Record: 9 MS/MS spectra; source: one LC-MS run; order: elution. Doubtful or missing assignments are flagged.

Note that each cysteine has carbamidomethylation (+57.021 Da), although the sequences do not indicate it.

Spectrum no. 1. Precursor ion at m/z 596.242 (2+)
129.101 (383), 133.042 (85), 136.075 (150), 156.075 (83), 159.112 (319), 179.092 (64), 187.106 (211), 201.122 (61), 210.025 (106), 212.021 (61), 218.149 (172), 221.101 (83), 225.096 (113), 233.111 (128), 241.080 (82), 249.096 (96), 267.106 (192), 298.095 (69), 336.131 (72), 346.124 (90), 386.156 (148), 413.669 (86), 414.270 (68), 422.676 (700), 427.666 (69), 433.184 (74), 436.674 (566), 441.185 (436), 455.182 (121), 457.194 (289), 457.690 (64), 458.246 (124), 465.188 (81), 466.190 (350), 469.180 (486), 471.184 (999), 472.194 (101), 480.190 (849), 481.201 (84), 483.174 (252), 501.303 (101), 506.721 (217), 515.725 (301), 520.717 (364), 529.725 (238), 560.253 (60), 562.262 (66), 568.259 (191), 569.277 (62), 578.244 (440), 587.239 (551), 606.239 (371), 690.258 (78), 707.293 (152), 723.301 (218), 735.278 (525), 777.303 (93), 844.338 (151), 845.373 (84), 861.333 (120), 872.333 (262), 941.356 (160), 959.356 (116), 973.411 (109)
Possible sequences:
* [-17.0265]-QGYHHEHSVD | 95%
Fragment assignments: 136.075 [immonium Y], 159.112 [int(SV-CO)], 187.106 [int(SV)], 225.096 [int(HS)], 233.111 [y(2)], 249.096 [int(HE-H2O)], 267.106 [int(HE)], 427.666 [b(7)-H2O++], 436.674 [b(7)++], 441.185 [a(4)], 457.194 [y(4)], 469.180 [b(4)], 471.184 [b(8)-H2O++], 480.190 [b(8)++], 520.717 [b(9)-H2O++], 529.725 [b(9)++], 578.244 [a(5)], 587.239 [p-H2O++], 606.239 [b(5)], 723.301 [y(6)], 735.278 [b(6)], 844.338 [a(7)], 872.333 [b(7)], 941.356 [b(8)-H2O], 959.356 [b(8)]

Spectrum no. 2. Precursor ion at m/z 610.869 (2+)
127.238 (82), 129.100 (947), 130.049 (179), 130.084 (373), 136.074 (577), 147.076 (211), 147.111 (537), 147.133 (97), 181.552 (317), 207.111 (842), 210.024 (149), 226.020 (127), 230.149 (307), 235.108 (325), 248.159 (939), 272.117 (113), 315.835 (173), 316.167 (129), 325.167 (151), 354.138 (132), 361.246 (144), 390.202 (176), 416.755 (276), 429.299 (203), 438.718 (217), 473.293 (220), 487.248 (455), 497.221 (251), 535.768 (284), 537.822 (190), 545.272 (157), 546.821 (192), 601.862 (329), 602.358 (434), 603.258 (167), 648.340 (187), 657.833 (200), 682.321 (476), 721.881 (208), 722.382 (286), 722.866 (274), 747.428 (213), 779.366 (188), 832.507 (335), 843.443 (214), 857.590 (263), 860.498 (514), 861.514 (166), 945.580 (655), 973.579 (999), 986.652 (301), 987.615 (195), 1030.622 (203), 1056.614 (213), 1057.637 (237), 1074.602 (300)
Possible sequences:
* AYEKRVLITK | 98%
Fragment assignments: 129.100 [y(1)-H2O], 130.084 [y(1)-NH3], 136.074 [immonium Y], 147.111 [y(1)], 207.111 [a(2)], 230.149 [y(2)-H2O], 235.108 [b(2)], 248.159 [y(2)], 316.167 [b(5)-NH3++], 361.246 [y(3)], 429.299 [y(7)++], 537.822 [b(9)++], 601.862 [p-H2O++], 602.358 [p-NH3++], 648.340 [b(5)], 747.428 [b(6)], 832.507 [a(7)], 857.590 [y(7)], 860.498 [b(7)], 973.579 [b(8)], 986.652 [y(8)], 1056.614 [b(9)-H2O]

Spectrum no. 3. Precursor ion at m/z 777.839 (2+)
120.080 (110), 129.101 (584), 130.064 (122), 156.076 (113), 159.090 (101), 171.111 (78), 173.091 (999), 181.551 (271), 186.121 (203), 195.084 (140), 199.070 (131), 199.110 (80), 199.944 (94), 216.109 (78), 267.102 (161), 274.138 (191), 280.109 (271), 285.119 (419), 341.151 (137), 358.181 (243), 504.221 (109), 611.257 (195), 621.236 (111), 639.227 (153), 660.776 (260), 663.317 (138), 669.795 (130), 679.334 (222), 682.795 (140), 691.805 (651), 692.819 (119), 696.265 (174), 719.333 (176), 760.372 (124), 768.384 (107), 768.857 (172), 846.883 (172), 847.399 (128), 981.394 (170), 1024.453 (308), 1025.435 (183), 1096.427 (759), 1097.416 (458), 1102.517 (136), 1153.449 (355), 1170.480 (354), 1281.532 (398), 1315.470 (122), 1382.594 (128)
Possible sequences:
* NSRYWCNDGKTPG | 98%
Fragment assignments: 159.090 [immonium W], 173.091 [y(2)], 274.138 [y(3)], 341.151 [b(3)-NH3], 358.181 [b(3)], 504.221 [b(4)-NH3], 682.795 [b(11)-H2O++], 691.805 [b(11)++], 981.394 [b(7)], 1096.427 [b(8)], 1153.449 [b(9)], 1281.532 [b(10)], 1382.594 [b(11)]

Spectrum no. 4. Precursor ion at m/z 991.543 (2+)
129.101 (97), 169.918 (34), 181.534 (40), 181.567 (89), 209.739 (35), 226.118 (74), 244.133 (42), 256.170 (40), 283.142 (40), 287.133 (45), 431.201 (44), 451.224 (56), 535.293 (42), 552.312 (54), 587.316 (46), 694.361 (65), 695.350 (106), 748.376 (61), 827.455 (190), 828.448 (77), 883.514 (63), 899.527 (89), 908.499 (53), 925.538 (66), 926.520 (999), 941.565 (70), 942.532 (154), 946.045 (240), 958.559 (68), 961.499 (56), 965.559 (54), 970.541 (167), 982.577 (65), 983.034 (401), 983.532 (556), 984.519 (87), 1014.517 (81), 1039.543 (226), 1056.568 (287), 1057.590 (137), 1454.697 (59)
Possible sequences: no peptide assigned

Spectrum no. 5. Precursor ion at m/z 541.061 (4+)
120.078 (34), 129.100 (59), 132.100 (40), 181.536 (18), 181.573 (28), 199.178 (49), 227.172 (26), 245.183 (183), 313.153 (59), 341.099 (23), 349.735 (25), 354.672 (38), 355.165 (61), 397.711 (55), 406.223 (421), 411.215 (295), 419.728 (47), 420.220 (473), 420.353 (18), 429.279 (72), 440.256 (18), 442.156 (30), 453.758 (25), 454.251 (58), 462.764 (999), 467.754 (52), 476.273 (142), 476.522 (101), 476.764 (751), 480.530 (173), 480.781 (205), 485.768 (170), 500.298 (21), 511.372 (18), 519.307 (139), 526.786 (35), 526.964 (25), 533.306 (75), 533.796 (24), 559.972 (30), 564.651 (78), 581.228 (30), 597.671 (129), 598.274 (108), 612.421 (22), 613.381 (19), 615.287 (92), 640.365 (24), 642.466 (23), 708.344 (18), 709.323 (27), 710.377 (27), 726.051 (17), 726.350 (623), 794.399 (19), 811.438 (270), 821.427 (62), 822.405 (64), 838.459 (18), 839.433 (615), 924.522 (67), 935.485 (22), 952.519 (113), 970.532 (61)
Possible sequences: none found

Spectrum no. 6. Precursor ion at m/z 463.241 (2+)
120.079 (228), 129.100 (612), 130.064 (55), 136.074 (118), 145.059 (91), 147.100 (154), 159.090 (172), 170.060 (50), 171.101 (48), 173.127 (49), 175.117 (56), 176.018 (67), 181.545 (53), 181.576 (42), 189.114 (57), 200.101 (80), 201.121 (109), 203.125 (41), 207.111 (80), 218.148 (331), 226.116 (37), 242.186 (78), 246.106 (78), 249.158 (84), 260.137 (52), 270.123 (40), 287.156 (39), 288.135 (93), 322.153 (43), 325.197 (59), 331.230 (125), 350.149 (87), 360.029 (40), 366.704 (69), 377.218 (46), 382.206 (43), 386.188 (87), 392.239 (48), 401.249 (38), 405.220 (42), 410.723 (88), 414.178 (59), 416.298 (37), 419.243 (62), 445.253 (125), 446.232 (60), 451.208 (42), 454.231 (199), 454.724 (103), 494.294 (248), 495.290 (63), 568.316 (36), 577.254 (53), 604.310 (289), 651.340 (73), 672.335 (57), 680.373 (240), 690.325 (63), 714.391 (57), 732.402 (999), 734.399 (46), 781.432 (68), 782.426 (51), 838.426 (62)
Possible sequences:
* SGTWYLKA | 95%
Fragment assignments: 136.074 [immonium Y], 145.059 [b(2)], 159.090 [immonium W], 201.121 [y(2)-NH3], 218.148 [y(2)], 246.106 [b(3)], 331.230 [y(3)], 382.206 [y(6)-H2O++], 410.723 [y(7)-H2O++], 414.178 [b(4)-H2O], 454.231 [p-H2O++], 454.724 [p-NH3++], 494.294 [y(4)], 680.373 [y(5)], 690.325 [b(6)-H2O], 781.432 [y(6)], 838.426 [y(7)]

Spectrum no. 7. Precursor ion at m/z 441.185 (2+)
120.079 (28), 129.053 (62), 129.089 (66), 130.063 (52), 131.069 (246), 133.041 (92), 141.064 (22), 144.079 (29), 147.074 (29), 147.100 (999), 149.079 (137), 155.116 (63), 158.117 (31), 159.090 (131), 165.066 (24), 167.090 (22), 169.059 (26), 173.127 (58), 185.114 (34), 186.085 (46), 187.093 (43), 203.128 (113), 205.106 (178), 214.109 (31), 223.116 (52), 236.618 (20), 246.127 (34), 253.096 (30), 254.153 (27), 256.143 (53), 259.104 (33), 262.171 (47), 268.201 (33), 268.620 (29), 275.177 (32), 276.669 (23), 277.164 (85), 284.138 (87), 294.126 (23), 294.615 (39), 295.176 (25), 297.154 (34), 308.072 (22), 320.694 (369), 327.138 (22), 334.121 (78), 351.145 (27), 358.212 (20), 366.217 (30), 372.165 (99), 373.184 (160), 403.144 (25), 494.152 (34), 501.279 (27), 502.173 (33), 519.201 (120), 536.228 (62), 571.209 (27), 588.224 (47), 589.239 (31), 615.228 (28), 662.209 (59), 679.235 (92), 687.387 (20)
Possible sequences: no confident match

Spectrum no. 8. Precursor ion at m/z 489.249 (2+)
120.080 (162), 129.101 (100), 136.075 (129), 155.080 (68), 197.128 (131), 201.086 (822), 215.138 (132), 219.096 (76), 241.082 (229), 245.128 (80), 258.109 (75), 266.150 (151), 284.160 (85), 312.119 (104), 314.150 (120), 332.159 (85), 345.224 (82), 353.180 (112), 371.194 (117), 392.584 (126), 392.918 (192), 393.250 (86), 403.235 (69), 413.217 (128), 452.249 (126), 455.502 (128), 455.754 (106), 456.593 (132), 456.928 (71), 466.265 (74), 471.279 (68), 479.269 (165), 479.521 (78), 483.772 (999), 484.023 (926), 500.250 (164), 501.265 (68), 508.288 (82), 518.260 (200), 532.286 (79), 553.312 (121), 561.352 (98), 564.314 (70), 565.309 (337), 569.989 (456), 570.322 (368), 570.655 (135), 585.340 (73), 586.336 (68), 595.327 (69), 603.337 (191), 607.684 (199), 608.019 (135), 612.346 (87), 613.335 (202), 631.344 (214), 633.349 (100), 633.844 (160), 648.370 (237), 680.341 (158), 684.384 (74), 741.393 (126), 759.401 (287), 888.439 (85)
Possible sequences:
* FPSVSLQEA | 95%
Fragment assignments: 120.080 [immonium F], 201.086 [y(2)-H2O], 219.096 [y(2)], 245.128 [b(2)], 266.150 [int(PSV-H2O)], 284.160 [int(PSV)], 314.150 [b(3)-H2O], 332.159 [b(3)], 353.180 [int(LQE-H2O)], 371.194 [int(LQE)], 413.217 [b(4)-H2O], 500.250 [b(5)-H2O], 518.260 [b(5)], 613.335 [b(6)-H2O], 631.344 [b(6)], 741.393 [b(7)-H2O], 759.401 [b(7)], 888.439 [b(8)]

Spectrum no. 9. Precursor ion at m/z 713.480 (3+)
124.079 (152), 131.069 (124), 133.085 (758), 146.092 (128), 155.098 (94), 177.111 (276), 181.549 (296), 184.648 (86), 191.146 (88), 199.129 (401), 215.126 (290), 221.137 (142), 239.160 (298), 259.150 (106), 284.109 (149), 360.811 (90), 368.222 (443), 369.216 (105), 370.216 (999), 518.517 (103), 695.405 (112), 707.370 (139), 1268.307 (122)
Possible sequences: no confident match

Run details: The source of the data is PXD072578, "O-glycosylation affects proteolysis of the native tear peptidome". Species sampled: Homo sapiens. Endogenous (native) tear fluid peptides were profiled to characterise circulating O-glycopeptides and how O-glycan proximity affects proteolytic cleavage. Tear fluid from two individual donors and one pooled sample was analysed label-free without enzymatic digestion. Experimental condition: material: tear fluid; extract: endogenous peptides (10 kDa filtrate). Note that the peptides were measured with no protease digestion. Peptides were fragmented with HCD and the spectra were recorded on Orbitrap Eclipse.